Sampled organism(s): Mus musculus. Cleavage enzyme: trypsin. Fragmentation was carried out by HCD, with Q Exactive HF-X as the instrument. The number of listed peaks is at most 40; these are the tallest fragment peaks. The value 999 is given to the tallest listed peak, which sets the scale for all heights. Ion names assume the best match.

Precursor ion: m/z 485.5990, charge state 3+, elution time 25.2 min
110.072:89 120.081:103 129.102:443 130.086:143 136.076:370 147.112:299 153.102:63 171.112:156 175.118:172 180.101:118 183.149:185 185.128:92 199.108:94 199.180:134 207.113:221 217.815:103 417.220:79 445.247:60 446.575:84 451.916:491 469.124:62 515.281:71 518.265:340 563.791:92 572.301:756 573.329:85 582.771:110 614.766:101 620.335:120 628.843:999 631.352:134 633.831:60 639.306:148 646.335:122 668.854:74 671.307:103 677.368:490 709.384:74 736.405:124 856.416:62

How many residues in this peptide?
Number of residues: 12.

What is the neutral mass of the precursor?
In daltons, 1453.775, from (m/z − 1.00728) × 3.

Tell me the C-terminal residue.
Arginine, symbol R.

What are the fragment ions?
175.118 (y1), 417.220 (y3), 518.265 (y4), 631.352 (y5), 515.281 (y8 2+), 572.301 (y9 2+), 628.843 (y10 2+), 677.368 (y11 2+), 451.916 (y11 3+), 199.108 (b2), 856.416 (y7-NH3), 563.791 (y9-NH3 2+), 620.335 (y10-NH3 2+), 668.854 (y11-NH3 2+), 171.112 (a2)

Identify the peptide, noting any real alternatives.
TPINRNQLTQNR
Estimated probability: 99%